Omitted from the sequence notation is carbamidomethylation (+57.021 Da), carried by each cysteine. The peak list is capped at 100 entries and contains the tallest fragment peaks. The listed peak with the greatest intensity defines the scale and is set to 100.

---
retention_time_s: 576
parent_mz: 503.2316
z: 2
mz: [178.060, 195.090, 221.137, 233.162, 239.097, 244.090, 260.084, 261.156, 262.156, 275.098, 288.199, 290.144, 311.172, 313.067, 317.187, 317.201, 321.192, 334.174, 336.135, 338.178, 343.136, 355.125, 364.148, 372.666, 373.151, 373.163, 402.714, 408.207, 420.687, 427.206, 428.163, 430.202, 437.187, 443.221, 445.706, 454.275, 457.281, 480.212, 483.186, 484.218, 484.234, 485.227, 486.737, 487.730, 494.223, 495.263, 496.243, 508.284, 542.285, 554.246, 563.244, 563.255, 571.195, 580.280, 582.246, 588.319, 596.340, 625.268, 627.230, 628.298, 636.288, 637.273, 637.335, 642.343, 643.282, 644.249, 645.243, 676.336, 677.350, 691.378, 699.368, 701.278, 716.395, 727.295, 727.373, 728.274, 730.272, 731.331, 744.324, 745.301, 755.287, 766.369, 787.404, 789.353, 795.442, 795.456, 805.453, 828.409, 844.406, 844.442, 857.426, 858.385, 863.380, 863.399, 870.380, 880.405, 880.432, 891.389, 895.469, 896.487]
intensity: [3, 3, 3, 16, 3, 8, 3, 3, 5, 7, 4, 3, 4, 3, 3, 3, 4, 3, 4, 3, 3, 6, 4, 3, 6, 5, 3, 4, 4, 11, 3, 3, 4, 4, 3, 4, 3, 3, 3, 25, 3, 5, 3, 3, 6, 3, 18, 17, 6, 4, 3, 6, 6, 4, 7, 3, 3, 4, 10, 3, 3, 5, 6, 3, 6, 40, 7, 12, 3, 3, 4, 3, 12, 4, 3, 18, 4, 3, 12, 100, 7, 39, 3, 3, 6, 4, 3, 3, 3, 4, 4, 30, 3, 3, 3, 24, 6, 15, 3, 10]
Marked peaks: a2 = 233.162, b2 = 261.156, y2 = 290.144, y6-H2O^2 = 364.148, y6^2 = 373.151, y7-H2O^2 = 420.687, y3 = 427.206, y4 = 484.234, p-H2O^2 = 494.223, y5-NH3 = 627.230, y5 = 644.249, y6-H2O = 727.295, y6-NH3 = 728.274, y6 = 745.301, y7 = 858.385
Ranked matches:
1) FLTCGHDR [very strong]
Elemental formula: C42H64N14O13S | Share of listed intensity explained: 35% | Cleavages seen: 6 of 7 | From protein: Echinoderm microtubule-associated protein-like 3 (EML3, Q32P44) | Location: 612-619 | Taxon: Homo sapiens | Measured neutral mass: 1004.449 Da | Residues the ladder does not order: D7-R8

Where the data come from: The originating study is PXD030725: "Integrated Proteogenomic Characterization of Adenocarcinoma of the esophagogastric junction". Sample species: Homo sapiens. Proteomic and phosphoproteomic profiling of esophagogastric junction adenocarcinoma tumors and paired normal adjacent tissues from patients. The design supports tumor versus normal adjacent tissue comparisons and comparison of proteomic subtypes among tumors. Recorded for this sample: material: esophagogastric junction tissue. Cleaved with trypsin. The measurements were made on autoflex.